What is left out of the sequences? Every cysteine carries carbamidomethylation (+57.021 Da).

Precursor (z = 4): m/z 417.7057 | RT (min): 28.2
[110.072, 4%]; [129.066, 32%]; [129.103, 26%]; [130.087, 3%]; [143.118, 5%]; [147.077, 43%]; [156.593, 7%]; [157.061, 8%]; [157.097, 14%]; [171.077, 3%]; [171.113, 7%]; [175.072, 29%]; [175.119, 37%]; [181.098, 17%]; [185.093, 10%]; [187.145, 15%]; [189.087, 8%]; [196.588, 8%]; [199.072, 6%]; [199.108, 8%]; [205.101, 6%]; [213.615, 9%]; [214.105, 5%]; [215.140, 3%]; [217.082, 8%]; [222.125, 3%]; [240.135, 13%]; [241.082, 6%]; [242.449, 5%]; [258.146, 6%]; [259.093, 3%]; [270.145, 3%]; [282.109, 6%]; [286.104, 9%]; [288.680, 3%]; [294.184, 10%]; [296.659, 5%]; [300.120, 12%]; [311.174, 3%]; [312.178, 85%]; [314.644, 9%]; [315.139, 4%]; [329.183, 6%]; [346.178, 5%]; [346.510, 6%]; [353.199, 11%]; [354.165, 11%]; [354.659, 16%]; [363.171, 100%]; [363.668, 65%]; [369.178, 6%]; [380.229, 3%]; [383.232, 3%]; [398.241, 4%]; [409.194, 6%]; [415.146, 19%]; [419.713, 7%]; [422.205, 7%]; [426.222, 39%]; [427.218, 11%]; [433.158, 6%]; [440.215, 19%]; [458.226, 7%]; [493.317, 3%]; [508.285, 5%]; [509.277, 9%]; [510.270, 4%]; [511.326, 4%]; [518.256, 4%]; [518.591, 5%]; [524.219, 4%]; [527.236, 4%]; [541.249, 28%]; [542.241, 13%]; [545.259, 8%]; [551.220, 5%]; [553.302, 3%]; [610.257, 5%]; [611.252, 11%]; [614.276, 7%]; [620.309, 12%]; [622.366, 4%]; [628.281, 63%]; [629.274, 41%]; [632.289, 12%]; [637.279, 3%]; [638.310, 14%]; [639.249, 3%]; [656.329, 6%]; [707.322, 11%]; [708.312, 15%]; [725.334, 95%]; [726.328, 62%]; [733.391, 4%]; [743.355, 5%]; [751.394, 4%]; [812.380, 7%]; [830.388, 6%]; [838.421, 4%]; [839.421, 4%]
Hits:
1. SSEEKAPTLPSDNHR, probability 99%
Formula: C68H110N22O27 | Calculated mass: 1666.7911 Da | Error: +1.6 ppm | Intensity explained: 66% | Backbone bonds with an ion: 10 of 14 | Species: Homo sapiens | Observed mass: 1666.794 Da | Order not fixed by the main ion series: K5-A6, P7-T8
Matched peaks: 175.119 y1 | 312.178 y2 | 156.593 y2++ | 426.222 y3 | 213.615 y3++ | 541.249 y4 | 628.281 y5 | 314.644 y5++ | 725.334 y6 | 363.171 y6++ | 242.449 y6+++ | 838.421 y7 | 419.713 y7++ | 346.178 y9+++ | 175.072 b2 | 433.158 b4 | 632.289 b6 | 830.388 b8 | 409.194 y3-NH3 | 205.101 y3-NH3++ | 524.219 y4-NH3 | 611.252 y5-NH3 | 707.322 y6-H2O | 708.312 y6-NH3 | 354.165 y6-H2O++ | 354.659 y6-NH3++ | 157.061 b2-H2O | 286.104 b3-H2O | 415.146 b4-H2O | 614.276 b6-H2O | 812.380 b8-H2O | 147.077 a2 | 157.097 PS-CO internal | 171.113 PT-CO internal | 181.098 PT-H2O internal | 185.093 PS internal | 187.145 TL-CO internal | 189.087 SE-CO internal | 199.072 SE-H2O internal | 199.108 PT internal | 215.140 TL internal | 217.082 SE internal | 240.135 EK-H2O internal | 241.082 EE-H2O internal | 258.146 EK internal | 259.093 EE internal | 270.145 APT internal | 282.109 PSD-H2O internal | 300.120 PSD internal | 311.174 EKA-H2O internal | 329.183 EKA internal | 383.232 APTL internal | 398.241 KAPT internal | 458.226 EEKA internal | 551.220 PSDNH internal | 110.072 Imm-H | 346.510 y9+++ iso1

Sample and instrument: In terms of species, the sample is from Homo sapiens. The peptides result from digestion with trypsin. Precursors were fragmented using HCD.